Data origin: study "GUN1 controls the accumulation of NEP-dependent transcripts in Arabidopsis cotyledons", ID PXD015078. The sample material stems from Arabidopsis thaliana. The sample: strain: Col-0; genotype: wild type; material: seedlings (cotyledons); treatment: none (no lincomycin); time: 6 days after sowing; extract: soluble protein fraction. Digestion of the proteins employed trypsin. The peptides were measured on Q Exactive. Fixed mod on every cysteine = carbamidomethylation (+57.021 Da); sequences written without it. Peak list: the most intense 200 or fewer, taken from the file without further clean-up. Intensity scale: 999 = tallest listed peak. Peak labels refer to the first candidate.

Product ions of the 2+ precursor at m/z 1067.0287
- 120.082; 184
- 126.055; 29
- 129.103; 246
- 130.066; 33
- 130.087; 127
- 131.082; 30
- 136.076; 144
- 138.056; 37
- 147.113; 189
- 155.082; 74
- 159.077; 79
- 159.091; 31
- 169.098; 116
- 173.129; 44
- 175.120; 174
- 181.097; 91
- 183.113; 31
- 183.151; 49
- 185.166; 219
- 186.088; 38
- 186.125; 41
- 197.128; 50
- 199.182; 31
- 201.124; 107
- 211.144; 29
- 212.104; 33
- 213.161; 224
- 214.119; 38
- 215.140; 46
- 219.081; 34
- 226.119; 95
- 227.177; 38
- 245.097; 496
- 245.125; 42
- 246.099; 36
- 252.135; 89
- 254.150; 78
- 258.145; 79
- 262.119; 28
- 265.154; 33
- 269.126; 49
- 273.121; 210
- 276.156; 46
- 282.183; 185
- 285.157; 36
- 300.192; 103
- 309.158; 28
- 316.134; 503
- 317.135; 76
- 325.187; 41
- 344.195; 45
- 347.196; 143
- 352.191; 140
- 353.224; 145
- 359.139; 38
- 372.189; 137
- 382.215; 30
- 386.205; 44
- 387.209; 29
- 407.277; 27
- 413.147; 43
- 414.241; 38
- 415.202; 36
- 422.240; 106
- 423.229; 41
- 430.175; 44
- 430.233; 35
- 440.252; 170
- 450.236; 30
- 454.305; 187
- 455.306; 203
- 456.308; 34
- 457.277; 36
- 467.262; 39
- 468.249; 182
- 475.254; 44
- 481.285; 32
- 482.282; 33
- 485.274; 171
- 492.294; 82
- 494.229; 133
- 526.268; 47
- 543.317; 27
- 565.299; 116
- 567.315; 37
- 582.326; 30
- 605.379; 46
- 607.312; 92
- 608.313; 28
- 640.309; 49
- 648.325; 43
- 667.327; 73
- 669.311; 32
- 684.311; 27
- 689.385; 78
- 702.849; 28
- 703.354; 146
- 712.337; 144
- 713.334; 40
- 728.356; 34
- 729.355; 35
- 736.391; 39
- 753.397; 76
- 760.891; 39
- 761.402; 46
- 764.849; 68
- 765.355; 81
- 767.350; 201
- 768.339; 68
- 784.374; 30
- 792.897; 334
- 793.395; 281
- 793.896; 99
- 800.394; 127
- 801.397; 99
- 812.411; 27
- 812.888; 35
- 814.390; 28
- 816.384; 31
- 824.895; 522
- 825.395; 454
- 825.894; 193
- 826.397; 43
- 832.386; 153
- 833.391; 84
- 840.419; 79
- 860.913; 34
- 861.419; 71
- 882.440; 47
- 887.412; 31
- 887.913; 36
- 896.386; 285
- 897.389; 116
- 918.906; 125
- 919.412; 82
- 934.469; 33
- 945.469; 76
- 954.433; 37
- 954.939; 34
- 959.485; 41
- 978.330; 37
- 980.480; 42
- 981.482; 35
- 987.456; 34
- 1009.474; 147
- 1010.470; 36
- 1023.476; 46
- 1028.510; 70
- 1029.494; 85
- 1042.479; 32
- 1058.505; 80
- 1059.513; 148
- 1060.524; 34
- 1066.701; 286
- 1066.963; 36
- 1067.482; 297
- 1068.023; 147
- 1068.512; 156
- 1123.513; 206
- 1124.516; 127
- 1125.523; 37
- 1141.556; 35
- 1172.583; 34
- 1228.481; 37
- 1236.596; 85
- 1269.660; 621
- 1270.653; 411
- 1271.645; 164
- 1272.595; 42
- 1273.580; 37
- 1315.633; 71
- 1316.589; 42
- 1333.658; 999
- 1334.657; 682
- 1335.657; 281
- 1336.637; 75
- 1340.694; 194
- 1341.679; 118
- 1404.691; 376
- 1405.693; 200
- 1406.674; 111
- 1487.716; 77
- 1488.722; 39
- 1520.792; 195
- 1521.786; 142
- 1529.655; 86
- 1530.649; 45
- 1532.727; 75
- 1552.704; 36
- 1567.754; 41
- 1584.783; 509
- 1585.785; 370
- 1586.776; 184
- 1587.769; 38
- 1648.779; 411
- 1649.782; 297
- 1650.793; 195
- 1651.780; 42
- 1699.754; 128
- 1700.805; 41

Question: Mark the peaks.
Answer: y1-H2O+ = 129.103, y1-NH3+ = 130.087, internal-SA-CO = 131.082, y1+ = 147.113, internal-SA = 159.077, internal-AP = 169.098, internal-LS-CO = 173.129, internal-LS-H2O = 183.113, internal-PL-CO = 183.151, a2+ = 185.166, internal-AN = 186.088, internal-LS = 201.124, internal-PL = 211.144, internal-NP = 212.104, b2+ = 213.161, internal-M[Oxidation]A = 219.081, internal-PM[Oxidation] = 245.097, internal-PM[Oxidation] isotope = 246.099, y2-H2O+ = 258.145, internal-SAN = 273.121, y2+ = 276.156, b3-H2O+ = 282.183, b3+ = 300.192, internal-PM[Oxidation]A = 316.134, internal-PM[Oxidation]A isotope = 317.135, internal-PLN = 325.187, y3+ = 347.196, b4-H2O+ = 353.224, internal-NPM[Oxidation] = 359.139, internal-LSAN = 386.205, internal-ANPM[Oxidation] = 430.175, y4-CH4SO+ = 430.233, a5+ = 457.277, b5-H2O+ = 467.262, b5-NH3+ = 468.249, b5+ = 485.274, y4+ = 494.229, internal-PM[Oxidation]APL = 526.268, y5-CH4SO+ = 543.317, b6-NH3+ = 565.299, internal-PLNIE = 567.315, b6+ = 582.326, y5+ = 607.312, y5+ isotope = 608.313, internal-PM[Oxidation]APLN = 640.309, y11++ = 667.327, y12++ = 702.849, b7-NH3+ = 712.337, b7-NH3+ isotope = 713.334, b7+ = 729.355, y6+ = 767.350, y14-CH4SO++ = 792.897, y14-CH4SO++ isotope = 793.395, y14-CH4SO++ 2nd isotope = 793.896, b8+ = 800.394, b8+ isotope = 801.397, y14-NH3++ = 816.384, y14++ = 824.895, y14++ isotope = 825.395, y14++ 2nd isotope = 825.894, y14++ 3rd isotope = 826.397, y7-CH4SO+ = 832.386, y7-CH4SO+ isotope = 833.391, y7+ = 896.386, y7+ isotope = 897.389, y8-CH4SO+ = 945.469, y8+ = 1009.474, y8+ isotope = 1010.470, precursor-NH3++ = 1058.505, y9-CH4SO+ = 1059.513, y9-CH4SO+ isotope = 1060.524, y9+ = 1123.513, y9+ isotope = 1124.516, y9+ 2nd isotope = 1125.523, y10+ = 1236.596, y11-CH4SO+ = 1269.660, y11-CH4SO+ isotope = 1270.653, y11-H2O+ = 1315.633, y11+ = 1333.658, y11+ isotope = 1334.657, y11+ 2nd isotope = 1335.657, y12-CH4SO+ = 1340.694, y12+ = 1404.691, y12+ isotope = 1405.693, y14-CH4SO+ = 1584.783, y14-CH4SO+ isotope = 1585.785, y14-CH4SO+ 2nd isotope = 1586.776, y14-CH4SO+ 3rd isotope = 1587.769, y14+ = 1648.779, y14+ isotope = 1649.782, y14+ 2nd isotope = 1650.793

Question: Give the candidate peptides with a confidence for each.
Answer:
1. VLSANPM[Oxidation]APLNIECLM[Oxidation]AEK [very high, 99%]

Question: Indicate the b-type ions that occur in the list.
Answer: b2, b3, b5, b6, b7 and b8.

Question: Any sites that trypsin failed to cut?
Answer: The peptide contains none.